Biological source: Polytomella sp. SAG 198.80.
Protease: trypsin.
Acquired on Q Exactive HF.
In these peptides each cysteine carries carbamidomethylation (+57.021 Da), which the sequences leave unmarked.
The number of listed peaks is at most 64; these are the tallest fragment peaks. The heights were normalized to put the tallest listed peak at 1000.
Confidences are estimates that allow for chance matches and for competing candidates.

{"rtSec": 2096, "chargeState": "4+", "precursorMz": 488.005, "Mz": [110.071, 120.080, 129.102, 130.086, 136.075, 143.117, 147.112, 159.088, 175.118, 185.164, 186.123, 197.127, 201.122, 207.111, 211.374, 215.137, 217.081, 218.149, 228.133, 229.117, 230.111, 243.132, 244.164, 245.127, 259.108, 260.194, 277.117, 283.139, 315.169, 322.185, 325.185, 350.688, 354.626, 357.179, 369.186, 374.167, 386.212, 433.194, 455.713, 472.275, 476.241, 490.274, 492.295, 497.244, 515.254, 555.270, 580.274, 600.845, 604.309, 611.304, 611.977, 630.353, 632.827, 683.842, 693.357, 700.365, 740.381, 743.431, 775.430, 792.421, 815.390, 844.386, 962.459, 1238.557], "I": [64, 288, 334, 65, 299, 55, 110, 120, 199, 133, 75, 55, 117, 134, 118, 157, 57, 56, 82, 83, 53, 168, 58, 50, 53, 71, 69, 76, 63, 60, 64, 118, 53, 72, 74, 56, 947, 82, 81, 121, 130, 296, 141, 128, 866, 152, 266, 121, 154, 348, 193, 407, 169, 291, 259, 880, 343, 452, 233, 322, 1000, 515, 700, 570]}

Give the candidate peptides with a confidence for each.
VQELLKEFFDGKEPNR, 0.99

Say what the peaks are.
  175.118 y(1)
  386.212 y(3)
  515.254 y(4)
  322.185 y(5)++
  700.365 y(6)
  350.688 y(6)++
  815.390 y(7)
  962.459 y(8)
  555.270 y(9)++
  1238.557 y(10)
  683.842 y(11)++
  740.381 y(12)++
  228.133 b(2)
  357.179 b(3)
  369.186 y(3)-NH3
  497.244 y(4)-H2O
  186.123 GK internal
  215.137 EL-CO internal
  243.132 EL internal
  259.108 EF-H2O internal
  277.117 EF internal
  120.080 immonium F

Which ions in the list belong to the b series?
b2 and b3.

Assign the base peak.
m/z 815.390 = y(7); the last 7 residues (DGKEPNR), charge 1+.

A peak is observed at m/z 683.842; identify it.
m/z 683.842 is due to y(11)++, that is, the last 11 residues (KEFFDGKEPNR), charge 2+.

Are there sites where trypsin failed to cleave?
Count: 2. Location: after K6 and K12.